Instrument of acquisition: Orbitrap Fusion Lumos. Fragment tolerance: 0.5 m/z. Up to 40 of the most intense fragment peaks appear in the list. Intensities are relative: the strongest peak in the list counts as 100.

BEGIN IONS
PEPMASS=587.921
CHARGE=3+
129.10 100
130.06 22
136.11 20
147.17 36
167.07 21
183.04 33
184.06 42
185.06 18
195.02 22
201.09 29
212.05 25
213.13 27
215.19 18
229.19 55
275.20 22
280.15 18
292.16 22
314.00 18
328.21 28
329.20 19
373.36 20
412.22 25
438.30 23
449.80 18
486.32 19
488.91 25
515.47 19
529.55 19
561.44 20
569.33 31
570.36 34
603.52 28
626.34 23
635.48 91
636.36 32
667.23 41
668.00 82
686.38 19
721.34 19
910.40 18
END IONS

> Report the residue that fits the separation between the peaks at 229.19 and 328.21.
The residue mass of valine (V) is 99.07, which matches the gap of 99.02.

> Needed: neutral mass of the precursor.
The calculation (m/z − 1.00728) × 3 returns 1760.741 Da.

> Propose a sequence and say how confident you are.
- NNVTPDM(ox)M(ox)EEMYKK [0.90]
- NNVTPDMM(ox)EEM(ox)YKK [0.05]
Localization is not certain.

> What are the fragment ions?
y1-H2O+ 129.10 | immonium Y 136.11 | y1+ 147.17 | a2+ 201.09 | b2-NH3+ 212.05 | b2+ 229.19 | y2+ 275.20 | b3+ 328.21 | b4-NH3+ 412.22 | y3+ 438.30 | y8++ 561.44 | y4+ 569.33 | y10++ 667.23

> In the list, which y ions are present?
y1, y2, y3, y4, y8 and y10.

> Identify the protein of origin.
Large ribosomal subunit protein uL18 (Rpl5, P47962), residues 229 to 242.

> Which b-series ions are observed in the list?
b2 and b3.